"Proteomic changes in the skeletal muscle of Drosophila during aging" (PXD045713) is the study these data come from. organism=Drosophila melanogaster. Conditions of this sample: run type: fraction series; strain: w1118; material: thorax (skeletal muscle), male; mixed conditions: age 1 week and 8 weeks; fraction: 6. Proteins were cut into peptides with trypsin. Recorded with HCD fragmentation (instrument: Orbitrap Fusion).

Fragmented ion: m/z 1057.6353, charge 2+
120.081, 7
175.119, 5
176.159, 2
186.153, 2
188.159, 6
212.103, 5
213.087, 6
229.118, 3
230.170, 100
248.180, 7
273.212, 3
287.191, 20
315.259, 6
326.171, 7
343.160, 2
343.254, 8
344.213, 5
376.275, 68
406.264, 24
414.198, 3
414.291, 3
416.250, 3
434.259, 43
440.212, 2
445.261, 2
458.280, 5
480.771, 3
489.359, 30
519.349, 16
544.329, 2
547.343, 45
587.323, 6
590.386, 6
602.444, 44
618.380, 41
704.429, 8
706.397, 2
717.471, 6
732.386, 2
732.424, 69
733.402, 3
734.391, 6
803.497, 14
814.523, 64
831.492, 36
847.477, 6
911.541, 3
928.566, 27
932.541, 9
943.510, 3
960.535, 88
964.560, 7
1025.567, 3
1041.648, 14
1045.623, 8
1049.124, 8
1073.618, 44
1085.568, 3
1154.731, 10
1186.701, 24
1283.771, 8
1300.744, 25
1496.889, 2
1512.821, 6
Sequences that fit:
* (tmt)-GFLANVEIINPDILK(tmt)	99%
Molecular formula: C93[13C]8H166N20[15N]2O26; Monoisotopic mass: 2113.2553 Da; Precursor mass error: +0.4 ppm; Share of listed intensity explained: 91%; Bonds covered: 14 of 14; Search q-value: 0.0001; Measured neutral mass: 2113.256 Da
Ion assignments:
120.081,imm F
212.103,int. NP
213.087,int. PD
229.118,int. VE
230.170,intact tag
287.191,b1
326.171,int. PDI
343.160,int. NVE
376.275,y1
406.264,a2
414.198,int. ANVE
416.250,b2-H2O
434.259,b2
440.212,int. INPD
489.359,y2
519.349,a3
547.343,b3
590.386,a4
602.444,y3
618.380,b4
704.429,a5
717.471,y4
732.424,b5
803.497,a6
814.523,y5
831.492,b6
911.541,y6-NH3
928.566,y6
932.541,a7
943.510,b7-NH3
960.535,b7
1041.648,y7
1045.623,a8
1049.124,precursor-NH3²⁺
1073.618,b8
1154.731,y8
1186.701,b9
1283.771,y9
1300.744,b10
1496.889,y11
1512.821,b12